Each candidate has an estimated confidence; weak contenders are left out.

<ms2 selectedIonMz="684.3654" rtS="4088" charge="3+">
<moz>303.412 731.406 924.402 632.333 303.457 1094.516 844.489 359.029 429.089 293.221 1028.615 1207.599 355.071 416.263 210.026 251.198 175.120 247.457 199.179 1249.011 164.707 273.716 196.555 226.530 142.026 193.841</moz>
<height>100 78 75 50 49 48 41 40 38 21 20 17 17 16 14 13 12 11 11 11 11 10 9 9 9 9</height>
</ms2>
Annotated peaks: 175.120 y1; 416.263 y3; 632.333 y5; 731.406 y6; 844.489 y7; 1028.615 y9; 924.402 b9; 1094.516 b11; 1207.599 b12
Match: HSLVGAEDDVALIVTDLQR - fairly confident
Modified residues: none; Molecular formula: C88H147N25O31; Monoisotopic mass: 2050.0695 Da; Error: +2.4 ppm; Share of listed intensity explained: 48%; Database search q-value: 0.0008; Source protein: Ribosomal L1 domain-containing protein CG13096 (Dvir\GJ18198, B4M8W4); Residues: 288-306; Taxon: Drosophila virilis; Neutral mass: 2050.074 Da

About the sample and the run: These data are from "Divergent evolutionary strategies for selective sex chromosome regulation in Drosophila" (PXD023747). Sample from Drosophila virilis. Conditions of this sample: treatment: FLAG pull-down of MSL2vir-FLAG; extract: anti-FLAG affinity purification, on-bead tryptic digest. For digestion, trypsin was used. Run on Q Exactive HF, fragmented with HCD.